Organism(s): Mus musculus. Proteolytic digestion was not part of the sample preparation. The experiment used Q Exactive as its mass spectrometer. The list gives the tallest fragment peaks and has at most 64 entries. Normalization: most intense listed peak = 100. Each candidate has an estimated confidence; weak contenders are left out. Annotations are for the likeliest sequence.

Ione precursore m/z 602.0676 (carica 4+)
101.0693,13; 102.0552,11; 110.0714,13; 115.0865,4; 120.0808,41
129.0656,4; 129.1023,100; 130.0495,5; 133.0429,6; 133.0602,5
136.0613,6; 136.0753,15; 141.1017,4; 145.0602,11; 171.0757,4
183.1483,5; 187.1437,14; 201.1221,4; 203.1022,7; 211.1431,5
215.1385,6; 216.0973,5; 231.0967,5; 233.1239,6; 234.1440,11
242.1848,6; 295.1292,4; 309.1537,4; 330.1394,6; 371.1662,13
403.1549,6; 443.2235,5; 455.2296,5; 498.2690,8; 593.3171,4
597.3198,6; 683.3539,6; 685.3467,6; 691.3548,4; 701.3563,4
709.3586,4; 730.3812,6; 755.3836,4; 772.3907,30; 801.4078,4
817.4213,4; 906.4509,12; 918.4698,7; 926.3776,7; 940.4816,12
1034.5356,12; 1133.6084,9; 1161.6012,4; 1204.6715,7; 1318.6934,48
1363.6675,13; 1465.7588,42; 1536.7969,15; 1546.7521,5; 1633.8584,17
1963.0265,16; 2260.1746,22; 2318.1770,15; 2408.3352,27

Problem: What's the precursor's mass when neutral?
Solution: The expression (m/z − 1.00728) × 4 evaluates to 2404.241 Da.

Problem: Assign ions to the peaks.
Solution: 101.0693 is imm(Q) | 102.0552 is imm(E) | 120.0808 is imm(F) | 145.0602 is b2 | 216.0973 is internal SQ | 234.1440 is y2 | 242.1848 is internal LK | 330.1394 is b4 | 443.2235 is b5 | 691.3548 is y6 | 772.3907 is b9 | 801.4078 is y7-H2O | 817.4213 is y15++ | 906.4509 is y8 | 940.4816 is b11 | 1034.5356 is y9 | 1133.6084 is y10 | 1318.6934 is y12 | 1465.7588 is y13 | 1536.7969 is y14 | 1633.8584 is y15 | 1963.0265 is y19 | 2318.1770 is y23

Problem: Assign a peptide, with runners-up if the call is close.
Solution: SGGQLKSGGPAFGQVKSQESQIKS, secure

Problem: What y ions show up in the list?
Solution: y2, y6, y8, y9, y10, y12, y13, y14, y15, y19 and y23.